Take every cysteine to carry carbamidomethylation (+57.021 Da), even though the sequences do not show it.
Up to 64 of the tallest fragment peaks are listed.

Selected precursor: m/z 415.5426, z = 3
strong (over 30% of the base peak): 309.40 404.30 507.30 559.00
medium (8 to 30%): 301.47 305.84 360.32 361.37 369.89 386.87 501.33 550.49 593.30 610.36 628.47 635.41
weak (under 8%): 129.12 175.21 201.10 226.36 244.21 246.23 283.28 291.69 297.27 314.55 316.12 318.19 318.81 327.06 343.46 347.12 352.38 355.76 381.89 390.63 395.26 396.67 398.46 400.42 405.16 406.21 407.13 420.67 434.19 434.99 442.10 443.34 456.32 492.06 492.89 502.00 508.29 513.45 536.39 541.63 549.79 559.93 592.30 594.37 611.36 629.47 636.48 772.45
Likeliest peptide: KDTQHQFNAR, probability 99%
Mods: none | Chemical formula: C52H81N19O17 | Observed mass: 1243.606 Da
What each peak is: b2 244.21, b5(2+) 305.84, y5(2+) 318.19, y3 360.32, b6(2+) 369.89, y6(2+) 386.87, y8(2+) 501.33, y4 507.30, y4 M+1 508.29, y9(2+) 559.00, b5-NH3 593.30, b5-NH3 M+1 594.37, b5 610.36, b5 M+1 611.36, y5 635.41, y5 M+1 636.48, y6 772.45

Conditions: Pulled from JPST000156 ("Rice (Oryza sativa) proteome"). Sample origin: Oryza sativa. Experimental condition: material: undifferentiated cultured cells; extract: tryptic digest. The sample was digested using trypsin. The measurements were made on LTQ Orbitrap. Fragments were measured at unit resolution, so match them within 0.5 m/z.